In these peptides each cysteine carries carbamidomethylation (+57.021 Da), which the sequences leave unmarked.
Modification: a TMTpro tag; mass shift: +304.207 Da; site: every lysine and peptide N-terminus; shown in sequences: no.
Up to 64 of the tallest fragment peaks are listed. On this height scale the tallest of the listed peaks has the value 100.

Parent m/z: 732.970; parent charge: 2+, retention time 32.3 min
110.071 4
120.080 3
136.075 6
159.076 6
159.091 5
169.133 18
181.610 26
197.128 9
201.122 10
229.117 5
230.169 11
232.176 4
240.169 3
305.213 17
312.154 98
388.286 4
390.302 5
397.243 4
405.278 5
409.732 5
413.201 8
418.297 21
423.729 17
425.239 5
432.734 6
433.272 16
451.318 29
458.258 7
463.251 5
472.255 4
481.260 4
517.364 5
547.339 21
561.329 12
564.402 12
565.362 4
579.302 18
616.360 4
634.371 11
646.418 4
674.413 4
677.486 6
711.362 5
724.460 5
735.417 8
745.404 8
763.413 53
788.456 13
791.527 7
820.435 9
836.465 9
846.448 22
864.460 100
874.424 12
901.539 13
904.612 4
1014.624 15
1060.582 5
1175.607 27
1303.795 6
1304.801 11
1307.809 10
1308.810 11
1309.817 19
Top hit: QQLNLLK
Assignment confidence: secure, 99%
Modified residues: only the fixed ones; Formula: C54[13C]14H119N13[15N]4O17; Bonds covered: 6 of 6; Protein's organism: Homo sapiens; Order taken from the database: none
Marked peaks:
305.213,intact tag
405.278,a1
433.272,b1
451.318,y1
561.329,b2
564.402,y2
646.418,a3
674.413,b3
677.486,y3
724.460,p-NH3++
788.456,b4
791.527,y4
901.539,b5
904.612,y5
1014.624,b6

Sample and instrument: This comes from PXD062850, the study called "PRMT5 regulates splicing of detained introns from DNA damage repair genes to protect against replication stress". Taxon: Homo sapiens. Experimental condition: material: Merkel cell carcinoma cells. Digest: trypsin. Mass spectrometer: Orbitrap Eclipse. Fragmentation method: HCD.